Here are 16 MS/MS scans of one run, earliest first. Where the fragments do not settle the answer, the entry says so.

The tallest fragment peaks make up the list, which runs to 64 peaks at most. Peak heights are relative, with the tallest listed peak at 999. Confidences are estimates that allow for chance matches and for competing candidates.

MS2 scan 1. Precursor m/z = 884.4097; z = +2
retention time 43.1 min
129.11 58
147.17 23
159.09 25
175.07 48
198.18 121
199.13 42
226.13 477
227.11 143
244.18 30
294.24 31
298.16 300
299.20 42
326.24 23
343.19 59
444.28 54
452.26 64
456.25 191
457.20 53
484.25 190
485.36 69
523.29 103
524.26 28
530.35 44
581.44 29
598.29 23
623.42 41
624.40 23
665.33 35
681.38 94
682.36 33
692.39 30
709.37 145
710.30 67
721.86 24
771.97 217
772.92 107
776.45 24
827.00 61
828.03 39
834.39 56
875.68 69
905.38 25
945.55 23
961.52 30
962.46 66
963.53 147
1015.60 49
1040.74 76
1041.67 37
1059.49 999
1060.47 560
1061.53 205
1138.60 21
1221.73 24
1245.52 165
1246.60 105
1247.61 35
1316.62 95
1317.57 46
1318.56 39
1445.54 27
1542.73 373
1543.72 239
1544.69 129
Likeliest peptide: PQPEAWPGASCAETPAR (strong)
Marked peaks: imm(W) at 159.09, y1 at 175.07, a2 at 198.18, b2 at 226.13, y3-NH3 at 326.24, y3 at 343.19, y4 at 444.28, b4 at 452.26, b5 at 523.29, b5 isotope at 524.26, y11++ at 530.35, y12++ at 623.42, a6 at 681.38, b6-NH3 at 692.39, b6 at 709.37, b6 isotope at 710.30, y15++ at 771.97, y8 at 834.39, y9 at 905.38, y10 at 962.46, y11 at 1059.49, y11 isotope at 1060.47, y12 at 1245.52, y12 isotope at 1246.60, y13 at 1316.62, y13 isotope at 1317.57, y14 at 1445.54, y15 at 1542.73, y15 isotope at 1543.72

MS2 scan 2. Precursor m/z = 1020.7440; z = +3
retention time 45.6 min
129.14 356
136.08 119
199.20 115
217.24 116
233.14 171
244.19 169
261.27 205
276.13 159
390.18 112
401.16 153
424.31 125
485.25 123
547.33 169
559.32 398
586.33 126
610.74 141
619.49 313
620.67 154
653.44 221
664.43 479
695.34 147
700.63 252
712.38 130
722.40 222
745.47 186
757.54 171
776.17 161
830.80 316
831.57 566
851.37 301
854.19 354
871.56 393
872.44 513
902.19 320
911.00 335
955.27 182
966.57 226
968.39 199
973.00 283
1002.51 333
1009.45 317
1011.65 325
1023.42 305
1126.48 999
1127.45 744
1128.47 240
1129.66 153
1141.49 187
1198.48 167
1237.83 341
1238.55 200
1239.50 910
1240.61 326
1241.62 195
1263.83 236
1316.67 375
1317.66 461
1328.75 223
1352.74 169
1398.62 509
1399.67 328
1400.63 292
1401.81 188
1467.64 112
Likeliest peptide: KDKDDDGGEDDDANCNLICGDEYGPETR selected as M+1 (strong)
Marked peaks: imm(Y) at 136.08, b2 or b4++ at 244.19, y2 at 276.13, y4-NH3 at 485.25, y5 at 559.32, b12++ at 653.44, y6 at 722.40, y7 at 851.37, b16++ at 854.19, b17++ at 911.00, y8 at 966.57, y9 at 1023.42, y10 at 1126.48, y10 isotope at 1127.45, y11 at 1239.50, y11 isotope at 1240.61, y12 at 1352.74

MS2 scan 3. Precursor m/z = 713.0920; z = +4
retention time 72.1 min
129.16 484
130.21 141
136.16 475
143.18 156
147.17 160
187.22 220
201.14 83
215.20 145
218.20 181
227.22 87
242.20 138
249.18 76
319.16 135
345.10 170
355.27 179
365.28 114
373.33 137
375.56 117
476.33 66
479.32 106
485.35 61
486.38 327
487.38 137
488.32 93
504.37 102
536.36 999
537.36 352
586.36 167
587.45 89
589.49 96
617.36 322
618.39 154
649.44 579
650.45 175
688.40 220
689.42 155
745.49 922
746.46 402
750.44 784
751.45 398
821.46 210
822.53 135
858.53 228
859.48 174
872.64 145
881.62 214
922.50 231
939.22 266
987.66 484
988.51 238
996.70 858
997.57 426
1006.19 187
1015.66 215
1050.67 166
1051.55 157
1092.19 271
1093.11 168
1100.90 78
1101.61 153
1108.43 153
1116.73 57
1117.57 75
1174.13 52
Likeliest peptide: unknown

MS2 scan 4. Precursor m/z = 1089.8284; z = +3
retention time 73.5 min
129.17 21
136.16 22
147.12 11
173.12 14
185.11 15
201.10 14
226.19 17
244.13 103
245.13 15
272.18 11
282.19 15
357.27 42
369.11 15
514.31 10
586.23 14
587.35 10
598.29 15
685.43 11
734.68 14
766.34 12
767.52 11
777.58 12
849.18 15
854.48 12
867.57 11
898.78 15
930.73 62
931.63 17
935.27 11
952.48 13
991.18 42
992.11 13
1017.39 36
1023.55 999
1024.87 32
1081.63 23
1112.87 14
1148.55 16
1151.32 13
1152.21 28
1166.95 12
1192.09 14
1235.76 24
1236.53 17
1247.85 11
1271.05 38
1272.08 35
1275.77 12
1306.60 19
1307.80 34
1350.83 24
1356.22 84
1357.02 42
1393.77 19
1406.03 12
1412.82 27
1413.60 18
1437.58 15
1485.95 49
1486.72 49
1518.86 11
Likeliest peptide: LSPPSSSAASSYSFSDLN[+0.9840]STRGDADMYDLPK (strong)
Modified residues: deamidation on N18
Molecular formula: C139H211N35O54S
Calculated monoisotopic mass: 3266.4561 Da
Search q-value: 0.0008
Order not shown by the fragments: L1-P3, P4-A8, S10-S13, F14-D28, P30-K31
Marked peaks: y1-H2O at 129.17, imm(Y) at 136.16, y2 at 244.13, y3 at 357.27, y18++ at 1023.55, y22++ at 1235.76, y23++ at 1271.05, y28++ at 1485.95

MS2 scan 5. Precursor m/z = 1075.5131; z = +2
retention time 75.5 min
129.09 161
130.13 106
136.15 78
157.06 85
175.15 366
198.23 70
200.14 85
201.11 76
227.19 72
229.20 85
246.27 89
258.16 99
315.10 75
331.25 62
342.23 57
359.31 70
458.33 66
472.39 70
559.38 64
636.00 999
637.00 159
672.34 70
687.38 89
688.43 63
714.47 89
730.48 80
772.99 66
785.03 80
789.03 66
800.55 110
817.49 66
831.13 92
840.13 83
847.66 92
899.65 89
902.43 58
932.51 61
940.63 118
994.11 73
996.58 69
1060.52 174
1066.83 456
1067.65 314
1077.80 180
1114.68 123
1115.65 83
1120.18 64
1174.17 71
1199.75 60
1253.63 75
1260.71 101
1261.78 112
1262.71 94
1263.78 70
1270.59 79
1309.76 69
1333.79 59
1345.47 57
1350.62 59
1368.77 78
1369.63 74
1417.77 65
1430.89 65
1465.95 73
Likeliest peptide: S[-18.0106]NCM[+15.9949]DCLDRTNVIQSLLAR (very weak); alternatively SNCM[+15.9949]D[-18.0106]CLDRTNVIQSLLAR (very weak)
Localization is not certain.
Marked peaks for the leading candidate: y1-H2O at 157.06, y1 at 175.15, y2-NH3 at 229.20, y2 at 246.27, y3-NH3 at 342.23, y3 at 359.31, y4 at 472.39, y5 at 559.38, y11++ at 636.00, y6 at 687.38, y7 at 800.55, b15++ at 840.13, y8 at 899.65, y16++ at 932.51, y9-NH3 at 996.58, p-H2O++ at 1066.83, y10 at 1114.68, y10 isotope at 1115.65, b12 at 1350.62, y12-NH3 at 1368.77, y12-NH3 isotope at 1369.63

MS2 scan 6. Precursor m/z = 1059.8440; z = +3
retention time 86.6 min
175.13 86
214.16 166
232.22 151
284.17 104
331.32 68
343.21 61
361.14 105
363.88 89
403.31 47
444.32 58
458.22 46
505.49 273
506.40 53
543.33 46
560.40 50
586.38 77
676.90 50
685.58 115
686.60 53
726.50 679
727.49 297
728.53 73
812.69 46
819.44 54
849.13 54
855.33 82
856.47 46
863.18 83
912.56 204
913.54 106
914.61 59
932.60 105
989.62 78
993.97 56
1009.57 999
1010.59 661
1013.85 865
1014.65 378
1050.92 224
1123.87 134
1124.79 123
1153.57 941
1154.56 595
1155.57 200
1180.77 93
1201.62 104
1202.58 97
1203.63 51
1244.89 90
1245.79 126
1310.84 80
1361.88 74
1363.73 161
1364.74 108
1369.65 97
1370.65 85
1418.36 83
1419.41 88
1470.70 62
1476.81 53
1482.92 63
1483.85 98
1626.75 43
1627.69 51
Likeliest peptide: VNED[-18.0106]TM[+15.9949]ELIRGPDGVCIPCQPGEPGQLVGR (very weak); alternatively VNEDT[-18.0106]M[+15.9949]ELIRGPDGVCIPCQPGEPGQLVGR (very weak)
Localization is not certain.
Marked peaks for the leading candidate: y1 at 175.13, b2 at 214.16, y2 at 232.22, y3 at 331.32, b3 at 343.21, y7++ at 363.88, y4 at 444.32, y10++ at 505.49, y7 at 726.50, y7 isotope at 727.49, y17++ or b16-H2O++ at 855.33, y9 at 912.56, y9 isotope at 913.54, y10 at 1009.57, y10 isotope at 1010.59, y24++ at 1245.79, y26++ at 1369.65, y27++ at 1418.36, y28++ at 1482.92

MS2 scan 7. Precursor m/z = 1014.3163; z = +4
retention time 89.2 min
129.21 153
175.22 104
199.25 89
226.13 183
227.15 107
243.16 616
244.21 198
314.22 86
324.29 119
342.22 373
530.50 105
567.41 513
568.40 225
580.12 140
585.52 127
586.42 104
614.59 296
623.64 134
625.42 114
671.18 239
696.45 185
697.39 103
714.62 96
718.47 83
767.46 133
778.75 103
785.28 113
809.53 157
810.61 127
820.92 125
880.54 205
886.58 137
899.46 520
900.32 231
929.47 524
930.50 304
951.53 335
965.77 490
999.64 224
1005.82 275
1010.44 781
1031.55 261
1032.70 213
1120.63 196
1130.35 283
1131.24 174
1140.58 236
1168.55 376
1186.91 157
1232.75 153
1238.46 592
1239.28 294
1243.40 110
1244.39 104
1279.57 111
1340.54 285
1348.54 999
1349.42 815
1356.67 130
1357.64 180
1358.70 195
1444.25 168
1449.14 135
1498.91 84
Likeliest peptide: NQVPKEHLLVSIPLLINHLQAESIVVHTYAAHALER selected as M+1 (moderate)
Marked peaks: y1 at 175.22, b2-NH3 at 226.13, b2 at 243.16, a3 at 314.22, b3-H2O at 324.29, b3 at 342.22, b9++ at 530.50, b5 at 567.41, b5 isotope at 568.40, b10++ at 580.12, b11++ at 623.64, y5 at 625.42, y6 at 696.45, y6 isotope at 697.39, y7 at 767.46, b14++ at 785.28, y24+++ at 899.46, b8-NH3 or b25+++ at 929.47, y8 at 930.50, y9 at 1031.55, y9 isotope at 1032.70, y20++ at 1130.35, b10-H2O at 1140.58, y10 at 1168.55, y21++ at 1186.91, y33+++ at 1238.46, y22++ at 1243.40, y24++ at 1348.54, b12 at 1358.70

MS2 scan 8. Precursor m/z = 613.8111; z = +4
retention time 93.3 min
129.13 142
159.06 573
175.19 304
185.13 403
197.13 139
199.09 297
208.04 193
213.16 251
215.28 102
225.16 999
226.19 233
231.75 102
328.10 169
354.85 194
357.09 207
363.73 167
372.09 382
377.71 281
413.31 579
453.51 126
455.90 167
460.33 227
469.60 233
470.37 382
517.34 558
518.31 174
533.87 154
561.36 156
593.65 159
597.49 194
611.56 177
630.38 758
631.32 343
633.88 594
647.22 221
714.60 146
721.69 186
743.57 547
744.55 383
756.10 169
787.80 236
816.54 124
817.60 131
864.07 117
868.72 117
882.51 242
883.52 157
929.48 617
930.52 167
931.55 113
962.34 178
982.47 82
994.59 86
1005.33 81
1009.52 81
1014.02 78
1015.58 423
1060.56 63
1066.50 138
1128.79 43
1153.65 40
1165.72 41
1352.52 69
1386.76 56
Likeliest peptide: SHFASSHALIC[+31.9898]ISHWILGIGDR (weak)
Marked peaks: imm(W) at 159.06, y1 at 175.19, a2 at 197.13, b2 at 225.16, b3 or y7++ at 372.09, b7++ at 377.71, b8++ at 413.31, y4 at 460.33, y5 at 517.34, y5 isotope at 518.31, y9++ at 533.87, b11++ at 593.65, y6 at 630.38, y6 isotope at 631.32, y11++ at 633.88, y7 at 743.57, y8 at 929.48, y8 isotope at 930.52, y17++ at 962.34, y9 at 1066.50, y10 at 1153.65, b13 at 1386.76

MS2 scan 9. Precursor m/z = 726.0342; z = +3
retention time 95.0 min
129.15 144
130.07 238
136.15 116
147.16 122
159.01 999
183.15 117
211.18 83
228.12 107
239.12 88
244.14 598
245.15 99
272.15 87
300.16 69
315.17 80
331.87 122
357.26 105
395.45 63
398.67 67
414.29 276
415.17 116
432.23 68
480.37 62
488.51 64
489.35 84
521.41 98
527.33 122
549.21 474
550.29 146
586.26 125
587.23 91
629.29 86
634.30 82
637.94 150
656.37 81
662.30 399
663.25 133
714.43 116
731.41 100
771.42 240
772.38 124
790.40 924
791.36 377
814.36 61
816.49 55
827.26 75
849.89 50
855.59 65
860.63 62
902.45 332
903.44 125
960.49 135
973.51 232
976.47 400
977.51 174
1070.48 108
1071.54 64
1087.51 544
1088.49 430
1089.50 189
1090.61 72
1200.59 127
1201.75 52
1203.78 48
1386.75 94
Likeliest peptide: HTD[-18.0106]NVIQWLNAMDEIGLPK (moderate); alternatively HT[-18.0106]DNVIQWLNAMDEIGLPK (very weak)
Localization is not certain.
Marked peaks for the leading candidate: y1-H2O at 129.15, y1-NH3 at 130.07, y1 at 147.16, imm(W) at 159.01, a2 at 211.18, b2 at 239.12, y2 at 244.14, b6++ at 331.87, y3 at 357.26, y4 at 414.29, b4-H2O at 432.23, y5 at 527.33, b5 at 549.21, b5 isotope at 550.29, b11-NH3++ or b11-H2O++ at 629.29, a6 at 634.30, b11++ at 637.94, y6 at 656.37, b6 at 662.30, b6 isotope at 663.25, y7 at 771.42, b7 at 790.40, b7 isotope at 791.36, y14++ at 814.36, b14-H2O++ at 816.49, y8 at 902.45, y8 isotope at 903.44, y17-H2O++ at 960.49, y9 at 973.51, b8 at 976.47, b8 isotope at 977.51, y10-NH3 at 1070.48, y10 at 1087.51, y10 isotope at 1088.49, y11 at 1200.59, y11 isotope at 1201.75, y12 at 1386.75

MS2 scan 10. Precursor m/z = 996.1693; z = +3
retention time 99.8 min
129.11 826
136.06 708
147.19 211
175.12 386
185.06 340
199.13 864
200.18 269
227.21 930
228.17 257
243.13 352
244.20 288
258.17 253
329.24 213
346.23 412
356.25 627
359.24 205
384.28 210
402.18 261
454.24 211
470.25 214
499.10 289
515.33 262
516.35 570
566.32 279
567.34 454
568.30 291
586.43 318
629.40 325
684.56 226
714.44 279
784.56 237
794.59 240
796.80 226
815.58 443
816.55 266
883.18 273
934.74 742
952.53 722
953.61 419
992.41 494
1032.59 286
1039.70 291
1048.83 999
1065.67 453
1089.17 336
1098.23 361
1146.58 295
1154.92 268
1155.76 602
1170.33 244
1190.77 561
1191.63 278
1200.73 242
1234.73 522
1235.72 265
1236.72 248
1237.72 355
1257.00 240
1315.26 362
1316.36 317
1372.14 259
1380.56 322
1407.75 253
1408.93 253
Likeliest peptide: LLEYSADVNICNNEGLTAIHWLAVNGR selected as M+1 (weak); alternatively LLEYSADVN[+0.9840]ICNNEGLTAIHWLAVNGR (very weak); alternatively LLEYSADVNICNN[+0.9840]EGLTAIHWLAVNGR (very weak); alternatively LLEYSADVNICN[+0.9840]NEGLTAIHWLAVNGR (very weak)
The extra dalton could be deamidation or an isotope peak.
Marked peaks for the leading candidate: imm(Y) at 136.06, y1 at 175.12, a2 at 199.13, b2 at 227.21, y3-NH3 at 329.24, y3 at 346.23, b3 at 356.25, y13+++ at 470.25, y5 at 516.35, y6 at 629.40, y7 at 815.58, y7 isotope at 816.55, y16++ at 883.18, y17++ at 934.74, y8 at 952.53, y8 isotope at 953.61, y9 at 1065.67, y21++ at 1154.92, b21-H2O++ at 1170.33, y22++ at 1190.77, y11 at 1237.72, y25++ at 1380.56, y13 at 1407.75, y13 isotope at 1408.93

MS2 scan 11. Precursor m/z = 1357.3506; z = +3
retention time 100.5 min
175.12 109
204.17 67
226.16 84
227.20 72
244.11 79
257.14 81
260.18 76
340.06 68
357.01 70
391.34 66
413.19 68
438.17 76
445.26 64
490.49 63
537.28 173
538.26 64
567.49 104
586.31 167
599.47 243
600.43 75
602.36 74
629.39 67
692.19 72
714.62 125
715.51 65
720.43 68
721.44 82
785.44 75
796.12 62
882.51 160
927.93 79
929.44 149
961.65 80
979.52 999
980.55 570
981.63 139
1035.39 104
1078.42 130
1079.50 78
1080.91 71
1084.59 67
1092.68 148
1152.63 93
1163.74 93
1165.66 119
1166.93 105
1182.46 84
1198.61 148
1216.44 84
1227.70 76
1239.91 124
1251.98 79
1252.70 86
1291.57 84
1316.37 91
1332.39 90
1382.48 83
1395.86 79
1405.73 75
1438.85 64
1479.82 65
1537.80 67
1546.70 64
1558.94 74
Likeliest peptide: GHDKVPGAWTEINGQMVTFYGSTLLNSSVPPGEPLEIK selected as M+1 (moderate); alternatively GHDKVPGAWTEIN[+0.9840]GQMVTFYGSTLLNSSVPPGEPLEIK (very weak)
The extra dalton could be deamidation or an isotope peak.
Marked peaks for the leading candidate: y2 at 260.18, b4 at 438.17, y9++ at 490.49, b5 at 537.28, b5 isotope at 538.26, y5 at 599.47, y5 isotope at 600.43, y7 at 785.44, b15++ at 796.12, y8 at 882.51, y9 at 979.52, y9 isotope at 980.55, b19++ at 1035.39, y11 at 1165.66, y23++ at 1239.91, y12 at 1252.70, b12 at 1291.57, b13 at 1405.73, y14 at 1479.82

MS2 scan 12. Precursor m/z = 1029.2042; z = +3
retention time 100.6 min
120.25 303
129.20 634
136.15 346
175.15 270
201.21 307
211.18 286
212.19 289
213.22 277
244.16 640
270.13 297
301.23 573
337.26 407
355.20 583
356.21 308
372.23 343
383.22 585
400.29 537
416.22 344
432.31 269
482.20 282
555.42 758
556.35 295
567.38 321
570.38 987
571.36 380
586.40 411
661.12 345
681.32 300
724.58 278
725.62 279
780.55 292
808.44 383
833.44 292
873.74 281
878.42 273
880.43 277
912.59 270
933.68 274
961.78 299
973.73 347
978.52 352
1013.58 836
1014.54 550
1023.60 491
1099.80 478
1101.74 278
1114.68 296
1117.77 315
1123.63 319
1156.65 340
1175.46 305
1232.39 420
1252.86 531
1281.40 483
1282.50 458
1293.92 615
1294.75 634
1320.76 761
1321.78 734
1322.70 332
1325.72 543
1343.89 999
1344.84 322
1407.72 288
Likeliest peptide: QDGVVSTSIIYFTEHSPPLPPYTPPTLK selected as M+1 (moderate); alternatively DQGVVSTSIIYFTEHSPPLPPYTPPTLK selected as M+1 (very weak)
The order of two neighbouring residues is in doubt.
Marked peaks for the leading candidate: imm(F) at 120.25, y1-H2O at 129.20, imm(Y) at 136.15, b2 at 244.16, b3 at 301.23, b4-NH3 at 383.22, b4 at 400.29, b5-NH3 at 482.20, y5 at 555.42, y5 isotope at 556.35, b6 at 586.40, y12++ at 661.12, y17++ at 961.78, y9 at 1013.58, y9 isotope at 1014.54, y19++ at 1099.80, y23++ at 1293.92, y12 at 1320.76, y12 isotope at 1321.78, y13 at 1407.72

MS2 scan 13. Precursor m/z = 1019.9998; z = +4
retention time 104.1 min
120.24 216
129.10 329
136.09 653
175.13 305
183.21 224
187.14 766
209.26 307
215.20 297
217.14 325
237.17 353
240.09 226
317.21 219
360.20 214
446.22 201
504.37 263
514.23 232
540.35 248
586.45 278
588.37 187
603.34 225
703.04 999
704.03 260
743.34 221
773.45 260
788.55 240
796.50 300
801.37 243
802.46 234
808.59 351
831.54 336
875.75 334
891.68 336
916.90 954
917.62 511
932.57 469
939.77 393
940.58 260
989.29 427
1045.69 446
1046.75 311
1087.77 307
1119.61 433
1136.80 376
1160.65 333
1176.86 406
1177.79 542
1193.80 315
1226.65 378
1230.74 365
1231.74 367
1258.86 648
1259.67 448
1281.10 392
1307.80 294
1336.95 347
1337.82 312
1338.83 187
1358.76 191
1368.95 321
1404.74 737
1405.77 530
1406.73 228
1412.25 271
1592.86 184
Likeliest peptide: TLPADQKPECRPYWEKDDASMPLPFDLTDIVSELR selected as M+1 (very weak)
Marked peaks: imm(F) at 120.24, imm(Y) at 136.09, y1 at 175.13, a2 at 187.14, y3++ at 209.26, b2 at 215.20, y4 at 504.37, y5-NH3 at 586.45, y5 at 603.34, y12++ at 703.04, y7 at 831.54, b23+++ at 891.68, y8 at 932.57, y9 at 1045.69, y9 isotope at 1046.75, y10 at 1160.65, y30+++ at 1193.80, b21++ at 1231.74, y11 at 1307.80, b23++ at 1336.95, y12 at 1404.74, y12 isotope at 1405.77

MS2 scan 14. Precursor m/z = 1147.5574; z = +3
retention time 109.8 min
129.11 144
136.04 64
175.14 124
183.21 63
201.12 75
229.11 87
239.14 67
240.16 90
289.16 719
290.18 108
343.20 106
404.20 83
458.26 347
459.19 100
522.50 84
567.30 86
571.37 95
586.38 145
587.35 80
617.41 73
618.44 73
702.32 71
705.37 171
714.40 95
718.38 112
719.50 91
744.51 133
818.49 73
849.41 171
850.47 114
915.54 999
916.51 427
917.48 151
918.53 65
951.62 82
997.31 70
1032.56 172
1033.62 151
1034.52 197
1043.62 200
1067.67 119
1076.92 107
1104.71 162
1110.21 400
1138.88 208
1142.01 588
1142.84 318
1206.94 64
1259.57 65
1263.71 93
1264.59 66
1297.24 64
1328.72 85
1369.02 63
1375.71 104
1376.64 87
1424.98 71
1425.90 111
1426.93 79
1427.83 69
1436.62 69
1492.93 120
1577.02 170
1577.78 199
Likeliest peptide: RGEDLFMCM[+15.9949]D[-18.0106]IQLVEALCGFQKPISTLDNR (very weak); alternatively RGEDLFMCM[+15.9949]DIQLVE[-18.0106]ALCGFQKPISTLDNR (very weak)
Localization is not certain.
Marked peaks for the leading candidate: a1 at 129.11, y1 at 175.14, y2 at 289.16, b3 at 343.20, y3 at 404.20, b4 at 458.26, b4 isotope at 459.19, y9++ at 522.50, b5 at 571.37, y10++ at 586.38, y6 at 705.37, b6 at 718.38, y7 at 818.49, b7 at 849.41, b7 isotope at 850.47, y8 at 915.54, y8 isotope at 916.51, y9 at 1043.62, y28+++ at 1076.92, b22++ at 1263.71, b24++ at 1369.02, y12 at 1375.71, y12 isotope at 1376.64, b28++ at 1577.02

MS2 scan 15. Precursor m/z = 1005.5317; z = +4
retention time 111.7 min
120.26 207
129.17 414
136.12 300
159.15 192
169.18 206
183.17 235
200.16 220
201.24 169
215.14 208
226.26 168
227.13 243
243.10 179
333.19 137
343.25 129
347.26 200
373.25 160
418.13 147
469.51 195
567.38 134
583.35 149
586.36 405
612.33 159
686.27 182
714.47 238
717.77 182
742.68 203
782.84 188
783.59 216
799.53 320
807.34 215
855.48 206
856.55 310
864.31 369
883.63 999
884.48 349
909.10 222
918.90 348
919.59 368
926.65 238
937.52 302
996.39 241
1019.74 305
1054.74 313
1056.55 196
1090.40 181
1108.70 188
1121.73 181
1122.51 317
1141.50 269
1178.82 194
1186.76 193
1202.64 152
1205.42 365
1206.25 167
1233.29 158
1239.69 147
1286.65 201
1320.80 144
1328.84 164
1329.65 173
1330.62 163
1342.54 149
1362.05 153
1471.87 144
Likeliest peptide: ELGLQAIDNQREVFLLAASIAPAGPTFEEPGTVHIWK selected as M+1 (moderate); alternatively ELGLQAIDN[+0.9840]QREVFLLAASIAPAGPTFEEPGTVHIWK (very weak)
The extra dalton could be deamidation or an isotope peak.
Marked peaks for the leading candidate: imm(F) at 120.26, y1-H2O at 129.17, imm(W) at 159.15, a2 at 215.14, b2 at 243.10, y2 at 333.19, y8++ at 469.51, y4 at 583.35, b6 at 612.33, y6 at 783.59, y14++ at 799.53, b14++ at 807.34, b15++ at 864.31, y16++ at 883.63, y17++ at 918.90, y8 at 937.52, y20++ at 1054.74, y21++ at 1090.40, b24++ at 1239.69, y11 at 1342.54

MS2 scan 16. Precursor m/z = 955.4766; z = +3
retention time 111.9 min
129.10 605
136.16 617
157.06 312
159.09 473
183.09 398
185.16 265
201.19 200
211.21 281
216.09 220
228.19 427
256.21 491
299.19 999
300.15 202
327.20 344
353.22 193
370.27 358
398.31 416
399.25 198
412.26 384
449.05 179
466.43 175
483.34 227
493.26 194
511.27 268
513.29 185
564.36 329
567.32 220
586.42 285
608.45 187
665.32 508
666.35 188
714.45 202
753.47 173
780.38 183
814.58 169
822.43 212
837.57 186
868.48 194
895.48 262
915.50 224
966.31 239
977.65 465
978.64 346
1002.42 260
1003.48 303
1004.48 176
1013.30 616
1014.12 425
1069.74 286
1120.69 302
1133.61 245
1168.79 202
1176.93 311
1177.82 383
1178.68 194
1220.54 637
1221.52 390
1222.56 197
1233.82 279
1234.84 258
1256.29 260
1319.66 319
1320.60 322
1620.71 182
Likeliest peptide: VGVAALNTLAGYIDWVSMSHITAENCK selected as M+1 (strong)
Marked peaks: a2 or y1-H2O at 129.10, imm(Y) at 136.16, b2 at 157.06, imm(W) at 159.09, a3 at 228.19, b3 at 256.21, b4 at 327.20, a5 at 370.27, b5 at 398.31, a6 at 483.34, y4 at 493.26, b6 at 511.27, y5 at 564.36, y10++ at 567.32, b7-NH3 at 608.45, y6 at 665.32, y6 isotope at 666.35, y13++ at 753.47, b16++ or b9-NH3 at 822.43, y8 at 915.50, b19-H2O++ at 966.31, y17++ at 977.65, y9 at 1002.42, y18++ at 1013.30, y19++ at 1069.74, y10 at 1133.61, y21++ at 1176.93, y11 at 1220.54, y11 isotope at 1221.52, y22++ at 1233.82, y12 at 1319.66, y12 isotope at 1320.60, y14 at 1620.71

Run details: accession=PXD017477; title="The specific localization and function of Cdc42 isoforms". The analysed material came from Homo sapiens. The study asks whether the two splice isoforms of CDC42, the ubiquitous (CDC42u) and the brain isoform (CDC42b), bind different partners. GFP-tagged constitutively active forms of each isoform, and a GFP-only control, were expressed in HEK cells and pulled down with GFP-Trap beads. Co-precipitated proteins were identified by LC-MS/MS with 4 replicates per condition. Proteolysis was carried out with trypsin. How were the spectra acquired? On Orbitrap Fusion, using HCD. MS2 resolution: low (0.5 m/z tolerance).